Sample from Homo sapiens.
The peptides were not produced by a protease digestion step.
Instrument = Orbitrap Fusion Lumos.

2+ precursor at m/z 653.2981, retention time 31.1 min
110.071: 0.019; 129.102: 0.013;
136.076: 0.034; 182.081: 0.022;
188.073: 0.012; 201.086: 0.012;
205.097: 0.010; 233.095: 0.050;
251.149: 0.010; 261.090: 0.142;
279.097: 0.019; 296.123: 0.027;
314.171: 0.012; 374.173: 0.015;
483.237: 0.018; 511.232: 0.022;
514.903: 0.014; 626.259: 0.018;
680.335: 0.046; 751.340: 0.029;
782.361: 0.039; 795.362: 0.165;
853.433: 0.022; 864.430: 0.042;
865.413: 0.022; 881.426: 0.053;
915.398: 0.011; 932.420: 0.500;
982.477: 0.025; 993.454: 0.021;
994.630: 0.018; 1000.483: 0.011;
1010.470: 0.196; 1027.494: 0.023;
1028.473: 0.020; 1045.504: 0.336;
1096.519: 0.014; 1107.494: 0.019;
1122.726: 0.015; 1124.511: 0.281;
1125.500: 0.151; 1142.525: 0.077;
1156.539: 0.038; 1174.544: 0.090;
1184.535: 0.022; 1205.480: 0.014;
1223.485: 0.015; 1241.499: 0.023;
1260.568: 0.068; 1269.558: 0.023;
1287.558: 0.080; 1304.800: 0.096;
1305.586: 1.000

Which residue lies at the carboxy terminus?
Tyrosine (Y)

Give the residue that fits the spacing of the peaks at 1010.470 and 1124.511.
Observed 114.041, residue mass 114.043, matched to asparagine (N).

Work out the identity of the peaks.
182.08: y1 +Y, 296.12: y2 +N, 680.34: y5 +RVE, 795.36: y6 +D, 932.42: y7 +H, 1045.50: y8 +I, 1174.54: y9 +E, 261.09: b2 +ME, 374.17: b3 +I, 511.23: b4 +H, 626.26: b5 +D, 782.36: b6 +R, 881.43: b7 +V, 1010.47: b8 +E, 1124.51: b9 +N, 279.10: y2-NH3, 915.40: y7-NH3, 1027.49: y8-H2O, 1028.47: y8-NH3, 1156.54: y9-H2O, 1107.49: b9-NH3, 233.10: a2, 483.24: a4, 853.43: a7, 982.48: a8, 1096.52: a9, 1305.59: precursor, 251.15: int IH, 110.07: H immonium, 136.08: Y immonium

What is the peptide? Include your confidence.
MEIHDRVENY
Probability: 0.99

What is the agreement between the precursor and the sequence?
The calculated m/z equals 653.2982; accordingly, the error equals -0.2 ppm.

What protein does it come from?
Zinc finger and BTB domain-containing protein 48 (ZBTB48, P10074), residues 597 to 606.